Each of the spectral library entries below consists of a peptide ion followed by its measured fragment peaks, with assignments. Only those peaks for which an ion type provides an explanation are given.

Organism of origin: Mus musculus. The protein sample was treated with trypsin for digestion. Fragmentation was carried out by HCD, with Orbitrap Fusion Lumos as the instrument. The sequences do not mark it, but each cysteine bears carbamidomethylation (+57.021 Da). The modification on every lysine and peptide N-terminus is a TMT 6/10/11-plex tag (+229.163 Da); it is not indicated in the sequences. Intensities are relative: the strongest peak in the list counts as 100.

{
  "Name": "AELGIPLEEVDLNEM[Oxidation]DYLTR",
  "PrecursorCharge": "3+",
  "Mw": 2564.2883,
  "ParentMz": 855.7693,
  "ions": [[1450.690,4,"y12-CH4SO iso1"],[1449.689,3,"y12-CH4SO"],[1321.644,6,"y11-CH4SO iso1"],[1320.643,5,"y11-CH4SO"],[1285.572,3,"y10"],[1221.576,15,"y10-CH4SO"],[1181.663,5,"b9"],[1170.542,3,"y9"],[1106.549,12,"y9-CH4SO"],[1057.464,5,"y8"],[1052.617,5,"b8"],[993.465,14,"y8-CH4SO"],[923.576,8,"b7"],[880.424,5,"y7-CH4SO iso1"],[879.422,5,"y7-CH4SO"],[814.377,3,"y6"],[750.379,4,"y6-CH4SO"],[713.440,100,"b5"],[685.445,28,"a5"],[683.326,6,"internal-PLEEVD"],[667.340,5,"y5"],[600.356,75,"b4"],[552.315,16,"y4"],[543.334,10,"b3"],[469.229,11,"internal-PLEE"],[430.250,12,"b2"],[402.255,3,"a2"],[389.251,6,"y3"],[340.187,17,"internal-PLE"],[301.207,6,"b1"],[276.167,6,"y2"],[259.140,3,"y2-NH3"],[259.092,6,"internal-EE"],[244.092,4,"internal-NE"],[241.081,5,"internal-EE-H2O"],[230.170,13,"whole tag"],[211.144,16,"internal-IP"],[183.149,16,"internal-IP-CO"],[175.119,10,"y1"],[136.075,5,"imm(Y)"]]
}
Confidence: confident

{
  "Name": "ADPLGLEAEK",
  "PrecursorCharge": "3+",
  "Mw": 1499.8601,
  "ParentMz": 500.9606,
  "ions": [[925.519,3,"b7"],[875.503,4,"y6"],[818.482,1,"y5"],[796.476,13,"b6"],[768.482,9,"a6"],[705.398,20,"y4"],[687.387,9,"y4-H2O"],[683.393,100,"b5"],[655.398,5,"a5"],[626.371,20,"b4"],[608.361,1,"b4-H2O"],[598.376,13,"a4"],[576.356,40,"y3"],[558.346,1,"y3-H2O"],[513.287,31,"b3"],[505.319,32,"y2"],[487.308,9,"y2-H2O"],[416.235,59,"b2"],[376.276,34,"y1"],[301.207,5,"b1"],[300.156,1,"internal-GLE"],[273.213,3,"a1"],[244.157,4,"y2-H2O(2+)"],[243.134,2,"internal-LE"],[230.170,14,"whole tag"],[215.139,2,"internal-LE-CO"],[201.087,1,"internal-EA"],[183.076,2,"internal-EA-H2O"],[173.092,3,"internal-EA-CO"],[171.113,2,"internal-LG"],[143.118,7,"internal-LG-CO"]]
}
Confidence: confident

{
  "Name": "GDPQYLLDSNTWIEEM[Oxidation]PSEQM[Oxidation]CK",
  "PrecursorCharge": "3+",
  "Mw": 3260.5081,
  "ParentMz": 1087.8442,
  "ions": [[1619.790,5,"b12"],[1591.795,5,"a12"],[1578.736,5,"y11-CH4SO"],[1465.650,13,"y10-CH4SO"],[1433.712,20,"b11"],[1415.701,24,"b11-H2O"],[1405.717,5,"a11"],[1336.609,7,"y9-CH4SO"],[1332.664,21,"b10"],[1218.621,15,"b9"],[1207.566,12,"y8-CH4SO"],[1200.608,4,"b9-H2O"],[1131.589,55,"b8"],[1124.528,52,"y7"],[1060.530,100,"y7-CH4SO"],[1027.474,8,"y6"],[1016.562,46,"b7"],[963.477,13,"y6-CH4SO"],[940.443,6,"y5"],[903.478,71,"b6"],[876.445,12,"y5-CH4SO"],[875.483,11,"a6"],[811.401,11,"y4"],[790.394,72,"b5"],[762.399,20,"a5"],[747.403,20,"y4-CH4SO"],[730.377,9,"internal-PQYLLD"],[683.342,13,"y3"],[627.331,45,"b4"],[619.344,20,"y3-CH4SO"],[599.336,7,"a4"],[562.769,11,"y7(2+)"],[536.307,25,"y2"],[530.769,5,"y7-CH4SO(2+)"],[418.157,4,"internal-DSNT"],[406.128,4,"internal-EEM[Oxidation]"],[402.219,63,"b2"],[388.118,8,"internal-EEM[Oxidation]-H2O"],[376.276,19,"y1"],[243.134,4,"internal-IE"],[230.170,15,"whole tag"],[216.098,5,"internal-NT"],[159.092,27,"imm(W)"],[136.076,10,"imm(Y)"]]
}
Confidence: confident